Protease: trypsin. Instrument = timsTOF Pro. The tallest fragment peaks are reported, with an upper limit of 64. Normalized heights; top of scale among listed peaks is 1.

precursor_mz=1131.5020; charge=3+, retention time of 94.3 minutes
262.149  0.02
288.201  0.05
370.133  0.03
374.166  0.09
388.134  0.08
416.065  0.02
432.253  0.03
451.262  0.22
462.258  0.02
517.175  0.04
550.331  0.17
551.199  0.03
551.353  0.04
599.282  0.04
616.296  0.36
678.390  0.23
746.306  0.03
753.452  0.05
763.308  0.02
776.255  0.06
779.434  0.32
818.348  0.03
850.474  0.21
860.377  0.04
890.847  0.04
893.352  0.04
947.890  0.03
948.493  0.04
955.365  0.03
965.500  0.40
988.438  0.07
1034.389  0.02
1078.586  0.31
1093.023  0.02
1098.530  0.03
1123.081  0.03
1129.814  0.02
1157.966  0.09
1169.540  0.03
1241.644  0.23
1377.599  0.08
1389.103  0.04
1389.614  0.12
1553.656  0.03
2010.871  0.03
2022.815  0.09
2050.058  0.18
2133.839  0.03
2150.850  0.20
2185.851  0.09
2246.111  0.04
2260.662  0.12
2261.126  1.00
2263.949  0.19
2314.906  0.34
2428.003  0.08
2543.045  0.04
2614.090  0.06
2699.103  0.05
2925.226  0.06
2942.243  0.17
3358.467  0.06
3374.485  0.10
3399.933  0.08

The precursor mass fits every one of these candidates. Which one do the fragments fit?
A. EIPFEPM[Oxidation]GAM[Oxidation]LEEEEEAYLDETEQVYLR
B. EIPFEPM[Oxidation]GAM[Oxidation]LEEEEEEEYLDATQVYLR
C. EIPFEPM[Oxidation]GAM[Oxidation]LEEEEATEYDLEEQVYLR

B fits best.

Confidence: 99%
What each peak is:
288.201  y2
374.166  internal-PFE
388.134  internal-EEE
451.262  y3
517.175  internal-EEEE
550.331  y4
551.199  internal-EEEY
616.296  b5
678.390  y5
779.434  y6
850.474  y7
860.377  b7
965.500  y8
988.438  b9
1078.586  y9
1241.644  y10
1377.599  b12
1389.103  y23²⁺
1389.614  y23²⁺ 13C
2022.815  b17
2133.839  b18-H2O
2314.906  b19
2428.003  b20
2543.045  b21
2614.090  b22
2925.226  b25-NH3
2942.243  b25